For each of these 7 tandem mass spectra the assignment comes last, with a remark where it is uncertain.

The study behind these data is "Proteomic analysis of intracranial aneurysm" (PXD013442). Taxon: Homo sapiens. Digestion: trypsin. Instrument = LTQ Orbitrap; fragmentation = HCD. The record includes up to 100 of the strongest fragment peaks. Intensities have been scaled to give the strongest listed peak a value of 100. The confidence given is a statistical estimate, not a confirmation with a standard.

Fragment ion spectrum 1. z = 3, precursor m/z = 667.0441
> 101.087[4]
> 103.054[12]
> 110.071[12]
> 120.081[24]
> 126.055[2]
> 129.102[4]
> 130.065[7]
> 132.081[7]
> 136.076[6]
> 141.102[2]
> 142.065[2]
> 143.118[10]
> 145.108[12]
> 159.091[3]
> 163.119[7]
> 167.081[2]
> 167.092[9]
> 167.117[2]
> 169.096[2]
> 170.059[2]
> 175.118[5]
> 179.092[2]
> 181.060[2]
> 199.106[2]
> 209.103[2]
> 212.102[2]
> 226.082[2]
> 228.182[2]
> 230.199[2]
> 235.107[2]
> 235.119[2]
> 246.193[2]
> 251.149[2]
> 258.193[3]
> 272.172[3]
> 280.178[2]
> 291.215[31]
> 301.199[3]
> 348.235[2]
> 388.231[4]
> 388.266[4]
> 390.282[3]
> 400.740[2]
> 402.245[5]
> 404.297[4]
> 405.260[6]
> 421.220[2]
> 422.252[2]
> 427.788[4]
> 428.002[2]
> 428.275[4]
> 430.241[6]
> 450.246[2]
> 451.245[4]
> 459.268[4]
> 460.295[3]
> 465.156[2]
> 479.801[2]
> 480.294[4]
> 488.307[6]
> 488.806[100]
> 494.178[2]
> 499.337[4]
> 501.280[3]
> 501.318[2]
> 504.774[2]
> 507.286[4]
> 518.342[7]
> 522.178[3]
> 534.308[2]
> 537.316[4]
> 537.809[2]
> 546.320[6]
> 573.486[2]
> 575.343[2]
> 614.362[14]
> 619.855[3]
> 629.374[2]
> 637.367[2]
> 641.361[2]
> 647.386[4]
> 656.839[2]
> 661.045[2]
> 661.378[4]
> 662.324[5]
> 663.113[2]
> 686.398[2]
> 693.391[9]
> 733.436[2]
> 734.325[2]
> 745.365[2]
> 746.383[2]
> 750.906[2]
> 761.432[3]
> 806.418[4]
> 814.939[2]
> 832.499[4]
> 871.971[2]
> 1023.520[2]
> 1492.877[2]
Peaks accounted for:
291.215: y1 +K[iTRAQ4plex]
405.260: y2 +N
518.342: y3 +L
647.386: y4 +E
460.295: y5++ +K[iTRAQ4plex]
488.806: y6++ +G
546.320: y7++ +N[Deamidated]
619.855: y8++ +F
693.391: y9++ +F
750.906: y10++ +D
814.939: y11++ +Q
258.193: b1 +[iTRAQ4plex]-L
499.337: b3 +LQ
614.362: b4 +D
761.432: b5 +F
1023.520: b7 +FN[Deamidated]
388.231: y2-NH3
501.318: y3-NH3
629.374: y4-H2O
479.801: y6-H2O++
480.294: y6-NH3++
537.316: y7-H2O++
537.809: y7-NH3++
806.418: y11-NH3++
230.199: a1
733.436: a5
661.045: prec-H2O+++
661.378: prec-NH3+++
402.245: int. K[iTRAQ4plex]E
459.268: int. GK[iTRAQ4plex]E
120.081: F immonium
145.108: intact tag
Possible peptides:
  [iTRAQ4plex]-LLQDFFN[Deamidated]GK[iTRAQ4plex]ELNK[iTRAQ4plex] - 0.99
Calculated monoisotopic mass: 1998.1151 Da
Precursor mass error: -2.3 ppm
Intensity explained: 55%
Neutral mass: 1998.110 Da
Residues whose order the peaks leave open: none

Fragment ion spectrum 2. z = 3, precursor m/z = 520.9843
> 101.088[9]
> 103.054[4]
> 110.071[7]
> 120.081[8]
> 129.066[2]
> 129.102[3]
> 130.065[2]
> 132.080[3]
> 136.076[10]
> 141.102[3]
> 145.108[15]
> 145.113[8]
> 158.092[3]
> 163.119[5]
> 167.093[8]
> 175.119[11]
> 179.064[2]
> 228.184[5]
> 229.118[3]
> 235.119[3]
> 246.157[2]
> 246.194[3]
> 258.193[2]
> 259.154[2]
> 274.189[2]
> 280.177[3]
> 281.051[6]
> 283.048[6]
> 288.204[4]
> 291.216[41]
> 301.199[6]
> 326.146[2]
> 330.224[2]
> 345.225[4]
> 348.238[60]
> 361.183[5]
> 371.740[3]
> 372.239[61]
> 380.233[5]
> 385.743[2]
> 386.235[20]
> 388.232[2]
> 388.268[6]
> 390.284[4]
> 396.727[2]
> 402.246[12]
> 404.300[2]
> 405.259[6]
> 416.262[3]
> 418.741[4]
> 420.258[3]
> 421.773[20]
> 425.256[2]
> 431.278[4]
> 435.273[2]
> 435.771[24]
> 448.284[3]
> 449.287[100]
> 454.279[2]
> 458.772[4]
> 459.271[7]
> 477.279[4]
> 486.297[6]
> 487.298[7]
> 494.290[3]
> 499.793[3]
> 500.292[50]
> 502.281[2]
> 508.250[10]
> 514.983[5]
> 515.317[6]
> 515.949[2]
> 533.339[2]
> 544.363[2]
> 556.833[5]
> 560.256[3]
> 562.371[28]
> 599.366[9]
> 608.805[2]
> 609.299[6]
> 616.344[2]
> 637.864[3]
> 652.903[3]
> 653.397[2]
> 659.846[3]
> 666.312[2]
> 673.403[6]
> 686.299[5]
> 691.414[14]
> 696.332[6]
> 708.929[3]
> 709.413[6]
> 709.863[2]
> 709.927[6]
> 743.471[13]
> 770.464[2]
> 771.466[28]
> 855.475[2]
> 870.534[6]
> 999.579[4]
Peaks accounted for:
291.216: y1 +K[iTRAQ4plex]
348.238: y2 +G
449.287: y3 +T
562.371: y4 +I
691.414: y5 +E
246.157: b1 +[iTRAQ4plex]-T
771.466: b5
386.235: b5++
870.534: b6 +V
435.771: b6++
999.579: b7 +E
500.292: b7++
556.833: b8++ +I
274.189: y1-NH3
431.278: y3-H2O
544.363: y4-H2O
673.403: y5-H2O
743.471: a5
514.983: prec-H2O+++
229.118: int. VE
515.317: prec-H2O+++ 13C
Possible peptides:
  [iTRAQ4plex]-TK[iTRAQ4plex]D[Dehydrated]GVVEITGK[iTRAQ4plex] - 0.85
  another sequence or form - 0.15
Calculated monoisotopic mass: 1559.9248 Da
Precursor mass error: +4.0 ppm
Intensity explained: 50%
Source protein: Heat shock protein beta-1 (HSPB1, P04792)
Residues: 113-123
Neutral mass: 1559.931 Da
Residues whose order the peaks leave open: K2-V5

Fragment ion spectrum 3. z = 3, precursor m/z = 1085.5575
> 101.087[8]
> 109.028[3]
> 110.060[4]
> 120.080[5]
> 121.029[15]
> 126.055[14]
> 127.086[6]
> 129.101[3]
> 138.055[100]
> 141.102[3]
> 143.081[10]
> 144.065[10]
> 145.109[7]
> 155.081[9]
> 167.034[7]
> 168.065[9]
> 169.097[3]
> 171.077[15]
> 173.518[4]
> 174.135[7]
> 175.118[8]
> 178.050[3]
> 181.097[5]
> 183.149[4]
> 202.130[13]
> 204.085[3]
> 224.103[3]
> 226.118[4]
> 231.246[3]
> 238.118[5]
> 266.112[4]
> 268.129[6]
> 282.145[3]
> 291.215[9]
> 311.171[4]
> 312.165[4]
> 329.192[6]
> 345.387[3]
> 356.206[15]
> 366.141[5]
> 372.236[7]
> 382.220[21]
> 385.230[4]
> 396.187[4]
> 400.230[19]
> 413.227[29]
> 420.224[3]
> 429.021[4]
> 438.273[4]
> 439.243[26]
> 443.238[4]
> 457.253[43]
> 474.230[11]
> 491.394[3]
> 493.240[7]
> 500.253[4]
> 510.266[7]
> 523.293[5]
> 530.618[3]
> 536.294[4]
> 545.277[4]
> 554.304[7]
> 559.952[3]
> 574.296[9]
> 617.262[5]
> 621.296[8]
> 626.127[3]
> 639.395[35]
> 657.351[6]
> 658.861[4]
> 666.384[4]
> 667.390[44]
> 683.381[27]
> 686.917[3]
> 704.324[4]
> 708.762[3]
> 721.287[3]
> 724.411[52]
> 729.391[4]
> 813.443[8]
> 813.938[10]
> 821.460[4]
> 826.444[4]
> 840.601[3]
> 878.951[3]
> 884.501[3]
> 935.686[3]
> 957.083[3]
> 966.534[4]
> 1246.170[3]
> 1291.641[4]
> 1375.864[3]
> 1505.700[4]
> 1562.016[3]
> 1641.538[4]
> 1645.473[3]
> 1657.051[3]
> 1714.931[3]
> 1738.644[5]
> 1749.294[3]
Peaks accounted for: none
Possible peptides: unknown
Neutral mass: 3253.651 Da

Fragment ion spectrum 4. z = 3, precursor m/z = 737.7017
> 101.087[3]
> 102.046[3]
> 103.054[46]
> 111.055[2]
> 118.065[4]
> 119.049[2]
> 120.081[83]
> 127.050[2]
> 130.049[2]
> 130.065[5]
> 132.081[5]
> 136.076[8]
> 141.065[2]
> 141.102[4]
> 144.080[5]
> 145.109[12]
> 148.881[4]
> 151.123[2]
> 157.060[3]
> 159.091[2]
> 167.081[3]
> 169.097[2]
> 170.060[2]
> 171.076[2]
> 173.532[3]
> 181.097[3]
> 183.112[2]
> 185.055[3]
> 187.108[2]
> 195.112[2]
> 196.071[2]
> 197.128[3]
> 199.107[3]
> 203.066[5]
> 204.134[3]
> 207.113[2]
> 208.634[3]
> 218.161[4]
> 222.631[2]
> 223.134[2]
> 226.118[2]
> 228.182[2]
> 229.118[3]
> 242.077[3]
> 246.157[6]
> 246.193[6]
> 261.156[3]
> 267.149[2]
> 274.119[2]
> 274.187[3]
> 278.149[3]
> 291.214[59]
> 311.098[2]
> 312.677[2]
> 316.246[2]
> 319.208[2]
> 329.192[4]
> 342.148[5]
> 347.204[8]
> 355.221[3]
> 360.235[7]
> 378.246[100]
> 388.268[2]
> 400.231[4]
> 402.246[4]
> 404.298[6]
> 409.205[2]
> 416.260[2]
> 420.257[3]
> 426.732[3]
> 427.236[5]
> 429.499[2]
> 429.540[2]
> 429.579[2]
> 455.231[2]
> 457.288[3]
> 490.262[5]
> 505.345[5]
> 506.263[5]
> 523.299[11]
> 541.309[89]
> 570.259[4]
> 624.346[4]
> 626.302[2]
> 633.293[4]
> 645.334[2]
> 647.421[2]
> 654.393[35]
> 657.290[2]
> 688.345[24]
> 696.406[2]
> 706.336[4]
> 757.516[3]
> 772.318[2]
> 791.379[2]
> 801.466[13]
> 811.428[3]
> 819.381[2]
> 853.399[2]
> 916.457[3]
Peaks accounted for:
291.214: y1 +K[iTRAQ4plex]
378.246: y2 +S
654.393: y4 +LY
801.466: y5 +F
246.157: b1 +[iTRAQ4plex]-T
347.204: b2 +T
541.309: b4 +PP
688.345: b5 +M[Oxidation]
916.457: b7 +LD
274.187: y1-NH3
360.235: y2-H2O
329.192: b2-H2O
523.299: b4-H2O
624.346: b5-CH4SO
218.161: a1
319.208: a2
416.260: a3
181.097: int. TP-H2O
185.055: int. DS-H2O
195.112: int. PP
199.107: int. TP
203.066: int. DS
229.118: int. LD
342.148: int. PPM[Oxidation]
455.231: int. PPM[Oxidation]L
570.259: int. PPM[Oxidation]LD
657.290: int. PPM[Oxidation]LDS
120.081: F immonium
136.076: Y immonium
145.109: intact tag
Possible peptides:
  [iTRAQ4plex]-TTPPM[Oxidation]LDSDGSFFLYSK[iTRAQ4plex] picked at isotope +1 - 0.60
  [iTRAQ4plex]-TTPP[Oxidation]MLDSDGSFFLYSK[iTRAQ4plex] picked at isotope +1 - 0.25
  [iTRAQ4plex]-TTP[Oxidation]PMLDSDGSFFLYSK[iTRAQ4plex] picked at isotope +1 - 0.10
Too few site-determining ions to place the modification firmly.
Neutral mass: 2210.083 Da (M+1 peak)

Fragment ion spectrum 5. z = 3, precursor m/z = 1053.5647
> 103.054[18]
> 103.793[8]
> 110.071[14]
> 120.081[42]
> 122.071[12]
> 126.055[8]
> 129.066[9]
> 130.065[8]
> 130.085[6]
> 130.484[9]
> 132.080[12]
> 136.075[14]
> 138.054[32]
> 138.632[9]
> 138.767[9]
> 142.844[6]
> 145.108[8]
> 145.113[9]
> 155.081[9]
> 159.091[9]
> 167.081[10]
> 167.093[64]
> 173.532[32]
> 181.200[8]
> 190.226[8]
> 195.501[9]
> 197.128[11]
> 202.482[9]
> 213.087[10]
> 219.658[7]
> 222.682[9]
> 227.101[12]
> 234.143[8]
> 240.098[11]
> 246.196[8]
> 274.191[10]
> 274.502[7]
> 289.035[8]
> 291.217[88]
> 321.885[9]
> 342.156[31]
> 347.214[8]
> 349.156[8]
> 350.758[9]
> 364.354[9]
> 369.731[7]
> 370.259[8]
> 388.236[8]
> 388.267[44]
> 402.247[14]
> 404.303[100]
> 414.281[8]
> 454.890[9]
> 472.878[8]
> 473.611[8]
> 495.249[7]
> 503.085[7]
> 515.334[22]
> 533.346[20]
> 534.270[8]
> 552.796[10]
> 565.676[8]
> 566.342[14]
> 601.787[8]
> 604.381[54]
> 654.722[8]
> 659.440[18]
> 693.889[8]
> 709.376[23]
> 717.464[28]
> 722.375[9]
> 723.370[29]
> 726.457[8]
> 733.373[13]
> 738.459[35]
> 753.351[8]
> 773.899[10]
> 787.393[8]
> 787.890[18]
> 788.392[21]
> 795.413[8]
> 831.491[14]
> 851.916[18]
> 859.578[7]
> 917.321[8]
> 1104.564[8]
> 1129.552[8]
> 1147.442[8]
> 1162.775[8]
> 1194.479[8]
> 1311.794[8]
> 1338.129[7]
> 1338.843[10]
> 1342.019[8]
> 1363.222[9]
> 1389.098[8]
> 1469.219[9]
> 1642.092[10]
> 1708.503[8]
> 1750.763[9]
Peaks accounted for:
291.217: y1 +K[iTRAQ4plex]
404.303: y2 +L
533.346: y3 +E
604.381: y4 +A
717.464: y5 +I
659.440: b3 +[iTRAQ4plex]-K[iTRAQ4plex]LE
831.491: b5 +GD
1104.564: b8 +ASD
552.796: b8++
723.370: b10++ +FH[Carbamidomethyl]
787.890: b11++ +E
851.916: b12++ +Q
274.191: y1-NH3
515.334: y3-H2O
110.071: H immonium
120.081: F immonium
788.392: b11++ 13C
Possible peptides:
  [iTRAQ4plex]-K[iTRAQ4plex]LEGDASDFH[Carbamidomethyl]EQIADLQAQIAELK[iTRAQ4plex] - 0.40
  another sequence or form - 0.60
Neutral mass: 3157.672 Da

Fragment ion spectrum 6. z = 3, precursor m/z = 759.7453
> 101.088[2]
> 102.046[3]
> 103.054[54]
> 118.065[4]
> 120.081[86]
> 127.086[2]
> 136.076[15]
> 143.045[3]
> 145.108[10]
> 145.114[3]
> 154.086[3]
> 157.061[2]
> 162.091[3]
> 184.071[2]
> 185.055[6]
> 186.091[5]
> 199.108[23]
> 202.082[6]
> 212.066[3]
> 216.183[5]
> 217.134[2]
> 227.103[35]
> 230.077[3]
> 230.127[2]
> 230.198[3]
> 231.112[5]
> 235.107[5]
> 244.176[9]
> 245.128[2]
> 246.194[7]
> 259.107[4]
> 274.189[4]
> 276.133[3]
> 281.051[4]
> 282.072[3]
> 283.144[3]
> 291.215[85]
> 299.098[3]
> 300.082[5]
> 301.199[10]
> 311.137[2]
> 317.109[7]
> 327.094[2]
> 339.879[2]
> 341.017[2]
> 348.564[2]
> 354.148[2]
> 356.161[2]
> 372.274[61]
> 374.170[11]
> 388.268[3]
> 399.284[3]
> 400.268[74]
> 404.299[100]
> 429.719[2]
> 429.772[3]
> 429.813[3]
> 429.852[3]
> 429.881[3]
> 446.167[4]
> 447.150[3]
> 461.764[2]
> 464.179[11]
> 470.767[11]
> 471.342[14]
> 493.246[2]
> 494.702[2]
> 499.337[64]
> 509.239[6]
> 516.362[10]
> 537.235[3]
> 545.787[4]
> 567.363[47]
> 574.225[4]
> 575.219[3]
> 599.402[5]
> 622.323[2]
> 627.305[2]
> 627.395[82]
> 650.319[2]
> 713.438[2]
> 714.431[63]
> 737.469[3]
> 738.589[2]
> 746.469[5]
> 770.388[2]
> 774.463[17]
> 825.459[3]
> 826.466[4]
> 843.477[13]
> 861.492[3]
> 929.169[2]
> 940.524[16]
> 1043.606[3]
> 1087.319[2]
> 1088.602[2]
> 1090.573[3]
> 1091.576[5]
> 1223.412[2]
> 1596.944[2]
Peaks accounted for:
291.215: y1 +K[iTRAQ4plex]
404.299: y2 +L
567.363: y3 +Y
714.431: y4 +F
843.477: y5 +E
940.524: y6 +P
470.767: y6++
244.176: b1 +[iTRAQ4plex]-V
301.199: b2 +G
400.268: b3 +V
499.337: b4 +V
627.395: b5 +Q
774.463: b6 +F
861.492: b7 +S
1090.573: b9 +ND
274.189: y1-NH3
825.459: y5-H2O
461.764: y6-H2O++
216.183: a1
372.274: a3
471.342: a4
599.402: a5
746.469: a6
184.071: int. SN-H2O
199.108: int. PE-CO
202.082: int. SN
217.134: int. FP-CO
227.103: int. PE
230.077: int. ND
235.107: int. FS
245.128: int. FP
276.133: int. QF
283.144: int. FY-CO
299.098: int. SND-H2O
311.137: int. FY
317.109: int. SND
356.161: int. FPE-H2O
374.170: int. FPE
464.179: int. FSND
537.235: int. PEFY
650.319: int. PEFYL
120.081: F immonium
136.076: Y immonium
145.108: intact tag
826.466: y5-H2O 13C
1091.576: b9 13C
Possible peptides:
  [iTRAQ4plex]-VGVVQFSNDVFPEFYLK[iTRAQ4plex] picked at isotope +1 - 0.99
Calculated monoisotopic mass: 2275.2132 Da
Intensity explained: 81%
Source protein: Collagen alpha-3(VI) chain (COL6A3, P12111)
Residues: 1475-1491
Neutral mass: 2276.214 Da (M+1 peak)
Residues whose order the peaks leave open: N8-D9, V10-F11

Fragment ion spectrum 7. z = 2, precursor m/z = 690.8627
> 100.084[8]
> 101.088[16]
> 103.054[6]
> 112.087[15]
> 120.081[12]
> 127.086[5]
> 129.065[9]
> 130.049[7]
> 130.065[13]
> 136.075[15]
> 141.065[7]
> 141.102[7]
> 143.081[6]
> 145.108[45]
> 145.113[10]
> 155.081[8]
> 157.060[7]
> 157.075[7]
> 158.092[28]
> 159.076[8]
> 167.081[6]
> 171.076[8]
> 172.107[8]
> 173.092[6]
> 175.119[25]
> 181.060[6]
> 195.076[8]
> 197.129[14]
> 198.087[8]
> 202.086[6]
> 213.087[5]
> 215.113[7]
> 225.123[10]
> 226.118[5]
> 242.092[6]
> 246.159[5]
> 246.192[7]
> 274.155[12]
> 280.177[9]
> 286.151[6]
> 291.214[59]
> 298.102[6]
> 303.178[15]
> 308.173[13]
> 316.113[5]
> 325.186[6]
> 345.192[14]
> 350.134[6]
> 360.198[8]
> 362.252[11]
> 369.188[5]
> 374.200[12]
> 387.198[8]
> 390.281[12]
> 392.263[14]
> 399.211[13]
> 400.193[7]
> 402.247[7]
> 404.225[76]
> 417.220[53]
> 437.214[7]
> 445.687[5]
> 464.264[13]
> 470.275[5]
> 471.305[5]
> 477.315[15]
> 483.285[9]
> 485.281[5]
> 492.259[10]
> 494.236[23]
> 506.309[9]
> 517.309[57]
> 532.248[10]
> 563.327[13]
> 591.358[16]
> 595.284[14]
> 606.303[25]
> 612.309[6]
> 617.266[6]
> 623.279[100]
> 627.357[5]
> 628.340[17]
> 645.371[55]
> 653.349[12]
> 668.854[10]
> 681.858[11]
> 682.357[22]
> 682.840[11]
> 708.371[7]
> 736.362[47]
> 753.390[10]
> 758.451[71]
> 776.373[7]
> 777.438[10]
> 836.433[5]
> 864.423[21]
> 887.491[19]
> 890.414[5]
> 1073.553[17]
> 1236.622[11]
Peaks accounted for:
175.119: y1 +R
303.178: y3 +AG
404.225: y4 +T
517.309: y5 +I
645.371: y6 +Q
758.451: y7 +L
887.491: y8 +E
1073.553: y9 +E[Carbamidomethyl]
308.173: b1 +[iTRAQ4plex]-Y
494.236: b2 +E[Carbamidomethyl]
623.279: b3 +E
736.362: b4 +L
864.423: b5 +Q
158.092: y1-NH3
215.113: y2-NH3
286.151: y3-NH3
387.198: y4-NH3
627.357: y6-H2O
628.340: y6-NH3
280.177: a1
595.284: a3
708.371: a4
681.858: prec-H2O++
682.357: prec-NH3++
129.065: int. AG
155.081: int. TA-H2O
173.092: int. TA
298.102: int. E[Carbamidomethyl]E-H2O
316.113: int. E[Carbamidomethyl]E
112.087: R-NH3 immonium
136.075: Y immonium
145.108: intact tag
Possible peptides:
  [iTRAQ4plex]-YE[Carbamidomethyl]ELQITAGR - 0.75
  another sequence or form - 0.25
Neutral mass: 1379.711 Da